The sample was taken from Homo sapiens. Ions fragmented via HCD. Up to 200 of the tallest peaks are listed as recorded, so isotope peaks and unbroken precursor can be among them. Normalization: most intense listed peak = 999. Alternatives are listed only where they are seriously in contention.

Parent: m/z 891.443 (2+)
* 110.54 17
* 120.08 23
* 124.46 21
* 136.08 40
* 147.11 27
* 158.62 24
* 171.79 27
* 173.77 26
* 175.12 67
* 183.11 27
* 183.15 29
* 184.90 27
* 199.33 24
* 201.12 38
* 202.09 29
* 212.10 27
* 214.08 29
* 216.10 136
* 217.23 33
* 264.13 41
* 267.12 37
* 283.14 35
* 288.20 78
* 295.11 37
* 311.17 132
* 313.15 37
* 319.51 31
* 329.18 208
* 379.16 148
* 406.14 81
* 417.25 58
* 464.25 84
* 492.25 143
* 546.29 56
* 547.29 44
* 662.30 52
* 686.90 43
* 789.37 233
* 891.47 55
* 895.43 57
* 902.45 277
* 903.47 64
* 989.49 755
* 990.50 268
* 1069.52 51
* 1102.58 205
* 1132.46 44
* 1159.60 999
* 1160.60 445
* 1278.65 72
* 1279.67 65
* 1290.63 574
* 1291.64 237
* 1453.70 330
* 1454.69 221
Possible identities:
#1 LSQYMGLSLNEEEIR (prob. 99%)
Modifications: none; Elemental formula: C76H124N20O27S; Theoretical neutral mass: 1780.8665 Da; Explained intensity: 84%; Backbone bonds with an ion: 12 of 14; Species: Homo sapiens; Observed mass: 1780.871 Da
Peaks accounted for: {"136.08": "immonium Y", "175.12": "y1", "183.11": "b2-H2O", "201.12": "b2", "216.10": "internal-SQ", "267.12": "internal-YM-CO", "288.20": "y2", "295.11": "internal-YM", "311.17": "b3-H2O", "329.18": "b3", "379.16": "internal-SQY", "417.25": "y3", "464.25": "a4", "492.25": "b4", "546.29": "y4", "662.30": "b6-H2O", "789.37": "y6", "902.45": "y7", "989.49": "y8", "990.50": "y8 isotope", "1102.58": "y9", "1159.60": "y10", "1160.60": "y10 isotope", "1290.63": "y11", "1291.64": "y11 isotope", "1453.70": "y12", "1454.69": "y12 isotope"}